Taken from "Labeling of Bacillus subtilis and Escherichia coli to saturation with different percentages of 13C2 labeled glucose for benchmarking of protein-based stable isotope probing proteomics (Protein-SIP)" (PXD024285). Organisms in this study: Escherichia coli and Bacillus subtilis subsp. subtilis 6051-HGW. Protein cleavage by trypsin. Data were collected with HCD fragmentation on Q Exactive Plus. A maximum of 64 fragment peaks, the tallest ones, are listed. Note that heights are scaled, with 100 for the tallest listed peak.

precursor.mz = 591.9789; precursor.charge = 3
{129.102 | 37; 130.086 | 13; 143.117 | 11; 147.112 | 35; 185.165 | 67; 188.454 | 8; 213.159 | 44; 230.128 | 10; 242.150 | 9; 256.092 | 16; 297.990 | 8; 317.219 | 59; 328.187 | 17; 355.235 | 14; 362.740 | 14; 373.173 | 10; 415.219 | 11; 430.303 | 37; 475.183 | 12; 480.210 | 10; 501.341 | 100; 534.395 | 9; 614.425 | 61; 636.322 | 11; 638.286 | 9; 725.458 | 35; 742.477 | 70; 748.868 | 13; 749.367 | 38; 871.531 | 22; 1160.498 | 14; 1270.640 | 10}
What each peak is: [(147.112, "y1 +K"), (317.219, "y3 +GI"), (430.303, "y4 +L"), (501.341, "y5 +A"), (614.425, "y6 +I"), (742.477, "y7 +Q"), (871.531, "y8 +E"), (213.159, "b2 +VL"), (328.187, "b3 +D"), (415.219, "b4 +S"), (1160.498, "b12"), (129.102, "y1-H2O"), (130.086, "y1-NH3"), (725.458, "y7-NH3"), (636.322, "y13-NH3++"), (185.165, "a2"), (242.150, "int. QI"), (355.235, "int. IALG")]
Likeliest peptide: VLDSAGSGDTEQIALGIK
Certainty: 99%
Chemical formula: C75H128N20O29; Theoretical neutral mass: 1772.9156 Da; Explained intensity: 79%; Protein: Cell wall-associated protease (wprA, P54423); Protein positions: 529-546; Measured neutral mass: 1772.915 Da; Residues whose order the peaks leave open: V1-L2, A5-T10, G16-I17